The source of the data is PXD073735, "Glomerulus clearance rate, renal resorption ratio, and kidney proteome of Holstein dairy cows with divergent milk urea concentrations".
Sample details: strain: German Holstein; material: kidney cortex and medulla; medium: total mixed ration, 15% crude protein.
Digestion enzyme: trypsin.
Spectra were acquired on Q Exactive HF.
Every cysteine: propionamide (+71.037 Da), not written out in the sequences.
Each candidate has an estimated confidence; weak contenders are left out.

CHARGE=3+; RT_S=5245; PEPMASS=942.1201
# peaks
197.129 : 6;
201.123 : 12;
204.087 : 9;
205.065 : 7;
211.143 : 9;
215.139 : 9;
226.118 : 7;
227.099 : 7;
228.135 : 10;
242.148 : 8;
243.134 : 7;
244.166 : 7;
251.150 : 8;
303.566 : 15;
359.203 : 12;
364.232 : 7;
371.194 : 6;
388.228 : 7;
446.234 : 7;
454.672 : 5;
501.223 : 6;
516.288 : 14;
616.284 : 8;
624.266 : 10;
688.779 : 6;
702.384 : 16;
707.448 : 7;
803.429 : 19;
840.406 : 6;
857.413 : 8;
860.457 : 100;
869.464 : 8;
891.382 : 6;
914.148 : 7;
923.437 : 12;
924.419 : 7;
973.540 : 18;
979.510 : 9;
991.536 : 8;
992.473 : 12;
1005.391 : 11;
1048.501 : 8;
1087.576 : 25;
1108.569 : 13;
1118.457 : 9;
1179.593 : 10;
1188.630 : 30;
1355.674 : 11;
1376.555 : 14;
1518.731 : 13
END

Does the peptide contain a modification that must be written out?
Yes, specifically oxidation on M1.

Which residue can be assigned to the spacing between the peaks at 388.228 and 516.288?
Delta = 128.060; match: glutamine (Q) (residue mass 128.059).

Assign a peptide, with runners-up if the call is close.
M(+15.99)GSENLNDQLEEFLTNIGTSVQNVR
Chance of being right: 99%

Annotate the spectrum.
197.13	internal LT-H2O
205.07	b2
215.14	internal LT
228.14	internal NL
242.15	internal QL
243.13	internal LE
388.23	y3
516.29	y4
702.38	y6
803.43	y7
860.46	y8
973.54	y9
1005.39	b9
1087.58	y10
1118.46	b10
1188.63	y11
1376.56	b12

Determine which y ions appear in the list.
y3, y4, y6, y7, y8, y9, y10 and y11.